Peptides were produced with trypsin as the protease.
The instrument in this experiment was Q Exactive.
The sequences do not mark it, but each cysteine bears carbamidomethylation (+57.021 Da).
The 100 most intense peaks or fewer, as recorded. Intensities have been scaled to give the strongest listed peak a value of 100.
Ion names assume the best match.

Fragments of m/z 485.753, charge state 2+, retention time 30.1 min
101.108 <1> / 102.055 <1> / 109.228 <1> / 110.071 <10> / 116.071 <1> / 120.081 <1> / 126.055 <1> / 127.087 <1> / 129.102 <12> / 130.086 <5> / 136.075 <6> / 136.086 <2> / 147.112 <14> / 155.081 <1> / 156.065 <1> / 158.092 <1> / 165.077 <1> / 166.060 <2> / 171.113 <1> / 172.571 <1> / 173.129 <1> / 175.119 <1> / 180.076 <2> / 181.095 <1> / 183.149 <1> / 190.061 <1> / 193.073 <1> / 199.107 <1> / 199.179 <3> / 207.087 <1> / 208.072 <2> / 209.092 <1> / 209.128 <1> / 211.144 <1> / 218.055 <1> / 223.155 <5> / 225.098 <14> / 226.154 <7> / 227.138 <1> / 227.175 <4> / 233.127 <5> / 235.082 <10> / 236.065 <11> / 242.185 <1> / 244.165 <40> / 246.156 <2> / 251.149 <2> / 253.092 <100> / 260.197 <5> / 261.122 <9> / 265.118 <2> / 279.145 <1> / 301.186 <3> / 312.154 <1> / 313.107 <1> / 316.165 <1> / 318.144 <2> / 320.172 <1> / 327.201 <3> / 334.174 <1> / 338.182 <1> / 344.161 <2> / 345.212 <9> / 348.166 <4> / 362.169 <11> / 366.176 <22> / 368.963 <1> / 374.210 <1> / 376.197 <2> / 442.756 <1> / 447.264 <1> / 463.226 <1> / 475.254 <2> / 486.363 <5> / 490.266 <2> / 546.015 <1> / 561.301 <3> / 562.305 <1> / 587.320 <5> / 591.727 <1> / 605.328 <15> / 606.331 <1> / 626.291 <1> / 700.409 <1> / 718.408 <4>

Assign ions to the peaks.
147.112 is y1 +K, 244.165 is y2 +P, 345.212 is y3 +T, 605.328 is y5 +PY, 718.408 is y6 +I, 253.092 is b2 +DH, 366.176 is b3 +I, 463.226 is b4 +P, 626.291 is b5 +Y, 129.102 is y1-H2O, 130.086 is y1-NH3, 226.154 is y2-H2O, 227.138 is y2-NH3, 327.201 is y3-H2O, 490.266 is y4-H2O, 587.320 is y5-H2O, 235.082 is b2-H2O, 348.166 is b3-H2O, 225.098 is a2, 338.182 is a3, 171.113 is internal TP-CO, 181.095 is internal TP-H2O, 183.149 is internal IP-CO, 199.107 is internal TP, 211.144 is internal IP, 223.155 is internal HI-CO, 233.127 is internal PY-CO, 251.149 is internal HI, 261.122 is internal PY, 265.118 is internal YT, 344.161 is internal PYT-H2O, 362.169 is internal PYT, 475.254 is internal IPYT, 101.108 is immonium K, 110.071 is immonium H, 136.075 is immonium Y, 606.331 is y5 isotope

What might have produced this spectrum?
#1 DHIPYTPK [99%]

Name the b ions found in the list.
b2, b3, b4 and b5.

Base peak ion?
That's b2 at m/z 253.092, in other words the first 2 residues (DH), charge 1+.

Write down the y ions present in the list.
y1, y2, y3, y5 and y6.